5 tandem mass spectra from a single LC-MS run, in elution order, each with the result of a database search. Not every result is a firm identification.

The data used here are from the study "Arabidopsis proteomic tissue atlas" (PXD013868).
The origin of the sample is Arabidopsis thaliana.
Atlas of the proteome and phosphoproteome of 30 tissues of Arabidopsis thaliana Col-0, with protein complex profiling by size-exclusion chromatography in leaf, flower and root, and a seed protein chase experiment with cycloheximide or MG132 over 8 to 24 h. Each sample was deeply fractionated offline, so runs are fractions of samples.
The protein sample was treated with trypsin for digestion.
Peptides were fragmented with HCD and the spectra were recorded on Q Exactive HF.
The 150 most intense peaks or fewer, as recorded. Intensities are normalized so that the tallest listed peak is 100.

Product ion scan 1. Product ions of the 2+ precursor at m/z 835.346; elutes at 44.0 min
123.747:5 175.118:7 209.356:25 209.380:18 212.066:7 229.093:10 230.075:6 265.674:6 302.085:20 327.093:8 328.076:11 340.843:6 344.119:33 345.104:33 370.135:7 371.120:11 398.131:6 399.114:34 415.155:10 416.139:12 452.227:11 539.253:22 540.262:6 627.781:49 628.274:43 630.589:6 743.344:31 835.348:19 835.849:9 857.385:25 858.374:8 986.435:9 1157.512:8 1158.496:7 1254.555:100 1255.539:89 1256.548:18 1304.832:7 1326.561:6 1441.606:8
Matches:
1. NN[+0.9840]DAPGNENGFSGGYR - 30%
2. NNDAPGN[+0.9840]ENGFSGGYR - 25%
These differ only in where the modification sits.
Matched peaks under the best match: 175.118 is y1; 212.066 is b2-18; 230.075 is b2; 327.093 is b3-18; 328.076 is b3-17; 345.104 is b3; 398.131 is b4-18; 399.114 is b4-17; 415.155 is internal-GNEN; 416.139 is b4; 452.227 is y4; 539.253 is y5; 627.781 is y12^2; 743.344 is y7; 835.348 is p^2; 835.849 is p^2 iso1; 857.385 is y8; 986.435 is y9; 1157.512 is y11; 1254.555 is y12

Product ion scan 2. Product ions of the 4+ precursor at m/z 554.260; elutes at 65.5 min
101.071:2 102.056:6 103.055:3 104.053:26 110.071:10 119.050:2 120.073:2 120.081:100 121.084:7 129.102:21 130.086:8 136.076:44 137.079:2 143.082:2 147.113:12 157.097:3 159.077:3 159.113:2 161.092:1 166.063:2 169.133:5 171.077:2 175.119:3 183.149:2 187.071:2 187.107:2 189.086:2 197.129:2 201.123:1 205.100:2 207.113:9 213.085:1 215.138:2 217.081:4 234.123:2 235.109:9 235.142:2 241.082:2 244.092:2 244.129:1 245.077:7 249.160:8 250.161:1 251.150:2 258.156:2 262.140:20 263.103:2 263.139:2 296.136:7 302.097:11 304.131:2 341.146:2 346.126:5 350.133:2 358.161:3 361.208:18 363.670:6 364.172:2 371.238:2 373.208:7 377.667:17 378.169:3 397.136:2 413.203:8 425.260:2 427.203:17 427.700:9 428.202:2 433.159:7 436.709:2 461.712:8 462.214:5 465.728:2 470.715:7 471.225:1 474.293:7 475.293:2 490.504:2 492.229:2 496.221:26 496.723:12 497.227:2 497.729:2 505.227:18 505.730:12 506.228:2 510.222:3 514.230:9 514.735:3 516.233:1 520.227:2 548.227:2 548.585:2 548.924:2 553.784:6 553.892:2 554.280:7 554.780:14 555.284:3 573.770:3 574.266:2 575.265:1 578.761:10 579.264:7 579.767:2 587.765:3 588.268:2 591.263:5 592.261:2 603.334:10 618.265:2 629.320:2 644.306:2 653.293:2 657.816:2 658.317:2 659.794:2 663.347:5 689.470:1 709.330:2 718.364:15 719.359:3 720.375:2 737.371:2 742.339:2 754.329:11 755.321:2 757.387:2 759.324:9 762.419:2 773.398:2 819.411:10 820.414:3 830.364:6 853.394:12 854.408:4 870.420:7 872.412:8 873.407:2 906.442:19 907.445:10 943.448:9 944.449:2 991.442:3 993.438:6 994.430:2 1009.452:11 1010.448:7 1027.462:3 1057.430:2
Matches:
1. GTHSHAYVSSFMSTDEIVDK with an M+3 precursor - 99%
Modified residues: none
Matched peaks: 102.056 is Imm-E; 104.053 is Imm-M; 110.071 is Imm-H; 120.081 is Imm-F; 121.084 is Imm-F iso1; 129.102 is y1-18; 130.086 is y1-17; 136.076 is Imm-Y; 137.079 is Imm-Y iso1; 147.113 is y1; 159.077 is b2; 159.113 is internal-VS-28; 161.092 is internal-ST-28; 171.077 is internal-ST-18; 187.107 is internal-VS; 189.086 is internal-ST; 207.113 is internal-AY-28; 217.081 is internal-TD; 235.109 is internal-AY; 235.142 is internal-YV-28; 244.129 is y2-18; 245.077 is internal-DE; 262.140 is y2; 263.139 is internal-YV; 296.136 is b3; 346.126 is internal-TDE; 358.161 is internal-DEI; 361.208 is y3; 377.667 is b7^2; 378.169 is b7^2 iso1; 427.203 is b8^2; 427.700 is b8^2 iso1; 428.202 is b8^2 iso2; 433.159 is internal-STDE; 461.712 is b9-18^2; 462.214 is b9-18^2 iso1; 470.715 is b9^2; 474.293 is y4; 475.293 is y4 iso1; 492.229 is a5; 505.227 is b10-18^2; 505.730 is b10-18^2 iso1; 506.228 is b10-18^2 iso2; 514.230 is b10^2; 514.735 is b10^2 iso1; 520.227 is b5; 578.761 is b11-18^2; 579.264 is b11-18^2 iso1; 579.767 is b11-18^2 iso2; 587.765 is b11^2; 588.268 is b11^2 iso1; 591.263 is b6; 592.261 is b6 iso1; 603.334 is y5; 653.293 is b12^2; 718.364 is y6; 754.329 is b7; 819.411 is y7; 820.414 is y7 iso1; 853.394 is b8; 906.442 is y8; 907.445 is y8 iso1; 1009.452 is b10-18; 1010.448 is b10-18 iso1; 1027.462 is b10

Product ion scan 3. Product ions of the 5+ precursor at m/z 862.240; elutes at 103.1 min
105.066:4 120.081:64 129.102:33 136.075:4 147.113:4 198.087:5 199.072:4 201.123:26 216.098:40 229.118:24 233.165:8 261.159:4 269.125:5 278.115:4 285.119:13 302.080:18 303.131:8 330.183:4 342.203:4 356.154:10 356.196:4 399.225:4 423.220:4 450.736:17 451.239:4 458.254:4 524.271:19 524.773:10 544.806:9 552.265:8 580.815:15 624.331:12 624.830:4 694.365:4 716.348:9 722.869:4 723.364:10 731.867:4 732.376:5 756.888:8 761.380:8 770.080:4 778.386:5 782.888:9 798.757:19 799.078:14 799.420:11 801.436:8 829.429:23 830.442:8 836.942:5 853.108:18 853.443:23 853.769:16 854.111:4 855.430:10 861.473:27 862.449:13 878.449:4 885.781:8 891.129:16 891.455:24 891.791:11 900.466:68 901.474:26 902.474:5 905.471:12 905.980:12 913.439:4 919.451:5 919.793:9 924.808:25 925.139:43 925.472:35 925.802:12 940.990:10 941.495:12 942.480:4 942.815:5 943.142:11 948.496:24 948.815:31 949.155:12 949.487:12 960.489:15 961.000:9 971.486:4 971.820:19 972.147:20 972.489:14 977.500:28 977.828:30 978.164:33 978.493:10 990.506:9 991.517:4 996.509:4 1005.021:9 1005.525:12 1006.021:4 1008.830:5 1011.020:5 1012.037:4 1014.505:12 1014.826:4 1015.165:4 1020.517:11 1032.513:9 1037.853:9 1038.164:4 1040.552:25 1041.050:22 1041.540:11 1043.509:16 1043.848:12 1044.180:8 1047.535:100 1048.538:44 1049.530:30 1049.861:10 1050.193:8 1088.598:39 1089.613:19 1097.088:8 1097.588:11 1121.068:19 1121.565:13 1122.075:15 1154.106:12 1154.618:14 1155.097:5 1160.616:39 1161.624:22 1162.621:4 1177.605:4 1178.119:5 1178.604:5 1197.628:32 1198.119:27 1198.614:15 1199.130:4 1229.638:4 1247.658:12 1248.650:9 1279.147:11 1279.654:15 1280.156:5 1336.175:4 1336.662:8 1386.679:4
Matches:
1. KLTDEEIAFISQSATNYSNLAQAHAAENAKPLNVIEFEK with an M+2 precursor - 95%
Modified residues: none
Matched peaks: 120.081 is Imm-F; 129.102 is y1-18; 136.075 is Imm-Y; 147.113 is y1; 198.087 is internal-SQ-18; 201.123 is internal-IS; 216.098 is internal-SQ; 233.165 is internal-FI-28; 261.159 is internal-FI; 278.115 is internal-NY; 285.119 is internal-SQS-18; 303.131 is internal-SQS; 342.203 is internal-VIE; 423.220 is y3; 450.736 is b8^2; 451.239 is b8^2 iso1; 458.254 is b4; 524.271 is b9^2; 524.773 is b9^2 iso1; 544.806 is y9^2; 552.265 is y4; 580.815 is b10^2; 624.331 is b11^2; 624.830 is b11^2 iso1; 716.348 is b6; 722.869 is b13-18^2; 723.364 is b13-17^2; 731.867 is b13^2; 798.757 is y22^3; 801.436 is y14^2; 829.429 is b7; 836.942 is y15^2; 853.108 is y23^3; 853.443 is y23^3 iso1; 853.769 is y23^3 iso2; 854.111 is y23^3 iso3; 878.449 is y7; 891.129 is y24^3; 891.455 is y24^3 iso1; 891.791 is y24^3 iso2; 900.466 is b8; 901.474 is b8 iso1; 902.474 is b8 iso2; 905.471 is y16^2; 905.980 is y16^2 iso1; 924.808 is y25^3; 925.139 is y25^3 iso1; 925.472 is y25^3 iso2; 925.802 is y25^3 iso3; 940.990 is y17^2; 941.495 is y17^2 iso1; 948.496 is y26^3; 977.500 is y27^3; 977.828 is y27^3 iso1; 978.164 is y27^3 iso2; 978.493 is y27^3 iso3; 996.509 is y18-17^2; 1005.021 is y18^2; 1005.525 is y18^2 iso1; 1006.021 is y18^2 iso2; 1040.552 is y19^2; 1041.050 is y19^2 iso1; 1047.535 is b9; 1048.538 is b9 iso1; 1088.598 is y9; 1097.088 is y20^2; 1097.588 is y20^2 iso1; 1154.106 is y21^2; 1160.616 is b10; 1161.624 is b10 iso1; 1162.621 is b10 iso2; 1197.628 is y22^2; 1229.638 is b11-18; 1247.658 is b11; 1279.147 is y23^2; 1279.654 is y23^2 iso1; 1280.156 is y23^2 iso2; 1336.175 is y24^2; 1386.679 is y25^2

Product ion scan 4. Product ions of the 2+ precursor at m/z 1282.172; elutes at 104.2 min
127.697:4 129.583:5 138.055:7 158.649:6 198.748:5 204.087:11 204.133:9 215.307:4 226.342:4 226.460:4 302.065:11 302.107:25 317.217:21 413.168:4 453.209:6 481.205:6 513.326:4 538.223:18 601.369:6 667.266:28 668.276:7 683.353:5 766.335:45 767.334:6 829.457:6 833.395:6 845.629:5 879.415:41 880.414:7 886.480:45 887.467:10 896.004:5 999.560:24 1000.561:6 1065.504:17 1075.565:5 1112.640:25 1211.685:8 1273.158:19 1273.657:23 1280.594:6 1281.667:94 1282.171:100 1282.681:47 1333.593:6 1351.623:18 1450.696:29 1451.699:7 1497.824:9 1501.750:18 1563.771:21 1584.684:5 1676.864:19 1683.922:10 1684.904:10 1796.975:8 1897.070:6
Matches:
1. DIDHGEVLWNTAVIIGNNGNIIGK with an M+1 precursor - 99%
Modified residues: none
Matched peaks: 204.133 is y2; 317.217 is y3; 453.209 is a4; 481.205 is b4; 538.223 is b5; 601.369 is y6; 667.266 is b6; 766.335 is b7; 767.334 is b7 iso1; 829.457 is y8; 879.415 is b8; 880.414 is b8 iso1; 886.480 is y9; 999.560 is y10; 1000.561 is y10 iso1; 1065.504 is b9; 1112.640 is y11; 1211.685 is y12; 1273.158 is p-17^2; 1273.657 is p-17^2 iso1; 1281.667 is p^2; 1282.171 is p^2 iso1; 1282.681 is p^2 iso2; 1333.593 is b12-18; 1351.623 is b12; 1450.696 is b13; 1451.699 is b13 iso1; 1497.824 is y15; 1563.771 is b14; 1676.864 is b15; 1683.922 is y16; 1796.975 is y17

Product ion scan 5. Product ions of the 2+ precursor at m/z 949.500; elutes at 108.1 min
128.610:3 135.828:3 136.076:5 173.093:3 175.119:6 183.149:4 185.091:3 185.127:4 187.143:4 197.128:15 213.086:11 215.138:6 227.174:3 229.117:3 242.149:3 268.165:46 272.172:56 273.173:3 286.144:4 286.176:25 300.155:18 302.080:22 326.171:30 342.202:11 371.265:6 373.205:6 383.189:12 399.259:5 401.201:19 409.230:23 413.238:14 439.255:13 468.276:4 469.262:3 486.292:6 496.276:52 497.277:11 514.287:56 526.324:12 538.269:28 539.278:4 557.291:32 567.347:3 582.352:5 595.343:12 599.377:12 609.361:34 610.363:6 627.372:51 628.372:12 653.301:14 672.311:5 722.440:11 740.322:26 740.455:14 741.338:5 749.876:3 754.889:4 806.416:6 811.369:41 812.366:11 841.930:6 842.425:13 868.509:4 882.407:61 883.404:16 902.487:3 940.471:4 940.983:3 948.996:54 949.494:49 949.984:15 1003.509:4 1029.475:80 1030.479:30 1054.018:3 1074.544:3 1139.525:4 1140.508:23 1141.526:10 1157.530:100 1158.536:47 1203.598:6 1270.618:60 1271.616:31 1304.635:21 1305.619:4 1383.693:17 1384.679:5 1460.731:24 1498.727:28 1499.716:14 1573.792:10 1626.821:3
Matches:
1. LTALDLIQFAASDEHPR with an M+1 precursor - 99%
Modified residues: none
Matched peaks: 173.093 is internal-TA; 175.119 is y1; 185.127 is internal-AL; 187.143 is a2; 197.128 is b2-18; 215.138 is b2; 227.174 is internal-LI; 229.117 is internal-LD; 242.149 is internal-IQ; 268.165 is b3-18; 272.172 is y2; 273.173 is y2 iso1; 286.176 is b3; 300.155 is internal-ALD; 342.202 is internal-LDL; 371.265 is a4; 399.259 is b4; 401.201 is internal-TALD; 409.230 is y3; 413.238 is internal-ALDL; 486.292 is a5; 496.276 is b5-18; 497.277 is b5-18 iso1; 514.287 is b5; 538.269 is y4; 599.377 is a6; 609.361 is b6-18; 610.363 is b6-18 iso1; 627.372 is b6; 628.372 is b6 iso1; 653.301 is y5; 722.440 is b7-18; 740.455 is b7; 749.876 is y13^2; 806.416 is y14^2; 811.369 is y7; 812.366 is y7 iso1; 841.930 is y15^2; 842.425 is y15^2 iso1; 868.509 is b8; 882.407 is y8; 883.404 is y8 iso1; 940.471 is p-17^2; 948.996 is p^2; 949.494 is p^2 iso1; 1029.475 is y9; 1030.479 is y9 iso1; 1139.525 is y10-18; 1140.508 is y10-17; 1157.530 is y10; 1158.536 is y10 iso1; 1270.618 is y11; 1271.616 is y11 iso1; 1383.693 is y12; 1498.727 is y13